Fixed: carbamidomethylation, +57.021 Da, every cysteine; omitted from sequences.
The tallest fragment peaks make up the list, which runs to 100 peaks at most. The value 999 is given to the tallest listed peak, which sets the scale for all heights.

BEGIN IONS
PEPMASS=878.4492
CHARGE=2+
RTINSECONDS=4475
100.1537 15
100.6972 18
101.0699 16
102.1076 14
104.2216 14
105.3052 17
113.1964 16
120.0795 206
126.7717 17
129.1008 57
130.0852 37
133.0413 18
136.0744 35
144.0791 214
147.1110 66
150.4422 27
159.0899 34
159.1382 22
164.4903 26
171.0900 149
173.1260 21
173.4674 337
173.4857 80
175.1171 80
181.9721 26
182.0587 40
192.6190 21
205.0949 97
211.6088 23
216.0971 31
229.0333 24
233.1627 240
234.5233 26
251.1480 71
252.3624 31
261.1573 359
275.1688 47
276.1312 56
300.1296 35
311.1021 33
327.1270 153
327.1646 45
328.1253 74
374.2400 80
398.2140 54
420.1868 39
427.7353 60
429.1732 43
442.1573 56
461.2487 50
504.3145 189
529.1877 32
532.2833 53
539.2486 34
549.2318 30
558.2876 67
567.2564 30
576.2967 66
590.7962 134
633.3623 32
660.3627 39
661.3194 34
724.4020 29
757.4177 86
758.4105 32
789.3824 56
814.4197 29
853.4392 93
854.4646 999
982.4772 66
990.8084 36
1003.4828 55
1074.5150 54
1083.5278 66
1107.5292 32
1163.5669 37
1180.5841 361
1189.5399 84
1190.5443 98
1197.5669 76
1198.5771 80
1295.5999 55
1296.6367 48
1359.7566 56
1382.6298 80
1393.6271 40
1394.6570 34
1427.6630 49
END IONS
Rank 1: FLLSDPNDPPGSEVIR (prob. 0.99)
Molecular formula: C78H122N20O26
Calculated monoisotopic mass: 1754.8839 Da
Mass error: -0.0 ppm
Matched intensity: 46%
Bond coverage: 9 of 15
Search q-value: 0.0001
What each peak is:
mz,ion
120.0795,immonium F
175.1171,y1
233.1627,a2
261.1573,b2
327.1270,internal-DPN
374.2400,b3
427.7353,y8++
558.2876,b5-H2O
576.2967,b5
590.7962,y11++
660.3627,y6
757.4177,y7
854.4646,y8
1083.5278,y10
1163.5669,y11-NH3
1180.5841,y11
1295.5999,y12
1382.6298,y13

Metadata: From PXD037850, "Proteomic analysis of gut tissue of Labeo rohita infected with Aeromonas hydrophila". Derived from Labeo rohita. Conditions of this sample: material: intestine tissue; treatment: vehicle (PBS injection); time: 48 hours post infection. The sample was digested using trypsin. Acquired on Orbitrap Fusion with HCD.